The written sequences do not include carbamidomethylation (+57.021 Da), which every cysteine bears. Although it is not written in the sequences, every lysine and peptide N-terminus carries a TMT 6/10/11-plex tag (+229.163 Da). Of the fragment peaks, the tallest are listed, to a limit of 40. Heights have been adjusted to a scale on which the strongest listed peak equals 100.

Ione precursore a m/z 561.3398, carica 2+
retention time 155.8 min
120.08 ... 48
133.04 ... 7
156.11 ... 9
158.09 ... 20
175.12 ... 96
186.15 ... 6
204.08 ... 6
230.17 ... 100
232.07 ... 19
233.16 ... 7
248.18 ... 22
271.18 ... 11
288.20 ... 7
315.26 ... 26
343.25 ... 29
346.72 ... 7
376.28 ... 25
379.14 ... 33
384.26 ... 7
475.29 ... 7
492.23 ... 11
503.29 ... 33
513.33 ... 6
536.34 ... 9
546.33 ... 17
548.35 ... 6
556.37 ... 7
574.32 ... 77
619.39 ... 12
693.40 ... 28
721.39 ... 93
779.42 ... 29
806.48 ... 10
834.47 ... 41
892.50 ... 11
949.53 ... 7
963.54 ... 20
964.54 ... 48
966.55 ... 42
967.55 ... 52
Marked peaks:
175.12	y1 +R
288.20	y2 +L
548.35	y4 +FL
619.39	y5 +A
779.42	y6 +C
343.25	b1 +I
503.29	b2 +C
574.32	b3 +A
721.39	b4 +F
834.47	b5 +L
158.09	y1-NH3
271.18	y2-NH3
384.26	y3-NH3
315.26	a1
475.29	a2
546.33	a3
693.40	a4
806.48	a5
204.08	internal CA-CO
232.07	internal CA
379.14	internal CAF
492.23	internal CAFL
120.08	F immonium
133.04	C(cam) immonium
230.17	intact tag
Peptide matches:
1) ICAFLLR, probability 99%
Monoisotopic mass: 1120.6630 Da
Mass error: +1.8 ppm
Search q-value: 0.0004
Neutral mass: 1120.665 Da
Order not shown by the fragments: none

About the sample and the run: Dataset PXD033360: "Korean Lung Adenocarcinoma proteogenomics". In terms of species, the sample is from Homo sapiens. The peptides come from proteins digested with trypsin. Instrument: Q Exactive, HCD.